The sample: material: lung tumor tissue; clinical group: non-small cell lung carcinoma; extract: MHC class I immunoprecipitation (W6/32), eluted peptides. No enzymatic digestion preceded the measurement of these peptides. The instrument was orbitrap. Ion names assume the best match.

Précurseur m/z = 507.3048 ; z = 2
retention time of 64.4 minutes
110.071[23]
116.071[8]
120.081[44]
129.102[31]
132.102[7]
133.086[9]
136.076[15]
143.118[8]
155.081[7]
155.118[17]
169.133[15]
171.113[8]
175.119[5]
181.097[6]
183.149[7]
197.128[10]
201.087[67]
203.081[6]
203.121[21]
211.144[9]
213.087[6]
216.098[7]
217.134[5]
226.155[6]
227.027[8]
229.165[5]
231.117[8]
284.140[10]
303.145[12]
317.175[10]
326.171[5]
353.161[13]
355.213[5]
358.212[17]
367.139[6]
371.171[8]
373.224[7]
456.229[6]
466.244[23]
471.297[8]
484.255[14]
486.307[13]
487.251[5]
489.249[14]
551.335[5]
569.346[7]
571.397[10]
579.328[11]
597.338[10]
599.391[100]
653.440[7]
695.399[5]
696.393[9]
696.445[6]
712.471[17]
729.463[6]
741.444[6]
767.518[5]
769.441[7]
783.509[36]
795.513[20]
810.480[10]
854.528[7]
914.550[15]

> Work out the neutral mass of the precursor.
Neutral mass = 2 × (m/z − 1.00728) = 1012.595 Da.

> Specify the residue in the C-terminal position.
Alanine, i.e. A.

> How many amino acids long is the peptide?
Residues: 9.

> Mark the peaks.
  120.081 F immonium
  201.087 y2-H2O
  226.155 b2
  326.171 int PVE
  355.213 b3-H2O
  358.212 int PFL
  373.224 b3
  471.297 int PFLL
  486.307 b4
  571.397 a5
  599.391 b5
  696.445 b6
  767.518 a7
  795.513 b7

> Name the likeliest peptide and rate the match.
KPFLLPVEA
Conf.: 99%
Alternatives: nothing close
Further peaks fit a co-eluting peptide: VMAPRTLLL/2 at m/z 507.31, with y1 132.102, b2 231.117, y6 712.471, b7 769.441, y7 783.509, y8 914.550